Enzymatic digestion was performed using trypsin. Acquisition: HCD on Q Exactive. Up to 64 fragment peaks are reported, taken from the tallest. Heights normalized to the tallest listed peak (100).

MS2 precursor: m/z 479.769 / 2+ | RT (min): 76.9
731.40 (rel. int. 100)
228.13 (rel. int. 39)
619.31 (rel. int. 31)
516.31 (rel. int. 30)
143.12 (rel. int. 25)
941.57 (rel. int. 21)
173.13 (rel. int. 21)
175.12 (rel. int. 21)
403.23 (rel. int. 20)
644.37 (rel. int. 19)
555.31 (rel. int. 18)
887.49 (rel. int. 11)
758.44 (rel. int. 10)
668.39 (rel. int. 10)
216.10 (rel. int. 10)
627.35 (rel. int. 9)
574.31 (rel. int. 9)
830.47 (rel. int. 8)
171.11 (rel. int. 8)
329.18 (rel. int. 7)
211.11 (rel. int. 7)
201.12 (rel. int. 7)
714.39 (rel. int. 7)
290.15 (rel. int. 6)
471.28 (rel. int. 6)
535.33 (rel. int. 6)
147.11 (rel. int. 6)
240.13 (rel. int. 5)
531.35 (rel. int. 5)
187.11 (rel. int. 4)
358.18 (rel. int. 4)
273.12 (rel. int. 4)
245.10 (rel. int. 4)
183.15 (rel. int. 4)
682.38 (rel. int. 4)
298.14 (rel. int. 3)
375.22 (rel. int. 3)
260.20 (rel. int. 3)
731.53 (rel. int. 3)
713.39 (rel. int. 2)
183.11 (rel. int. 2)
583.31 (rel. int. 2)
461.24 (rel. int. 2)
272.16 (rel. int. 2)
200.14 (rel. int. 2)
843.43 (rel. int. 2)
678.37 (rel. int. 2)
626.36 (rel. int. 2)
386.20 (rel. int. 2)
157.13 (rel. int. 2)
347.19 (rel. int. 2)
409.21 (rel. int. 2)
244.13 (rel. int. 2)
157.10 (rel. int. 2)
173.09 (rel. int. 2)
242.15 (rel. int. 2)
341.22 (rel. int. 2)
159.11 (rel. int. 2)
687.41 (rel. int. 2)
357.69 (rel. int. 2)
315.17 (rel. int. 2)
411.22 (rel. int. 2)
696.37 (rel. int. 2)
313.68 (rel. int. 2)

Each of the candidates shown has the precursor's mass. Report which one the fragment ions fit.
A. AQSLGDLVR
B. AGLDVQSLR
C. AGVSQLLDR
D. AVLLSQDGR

Choose C, AGVSQLLDR.

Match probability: 0.99
Fragment annotation: 175.12 y1; 290.15 y2; 403.23 y3; 516.31 y4; 644.37 y5; 731.40 y6; 830.47 y7; 887.49 y8; 228.13 b3; 315.17 b4; 273.12 y2-NH3; 386.20 y3-NH3; 626.36 y5-H2O; 627.35 y5-NH3; 313.68 y5-H2O++; 713.39 y6-H2O; 357.69 y6-NH3++; 200.14 a3; 157.10 int GV; 159.11 int VS-CO; 187.11 int VS; 216.10 int SQ; 242.15 int QL; 244.13 int GVS; 329.18 int SQL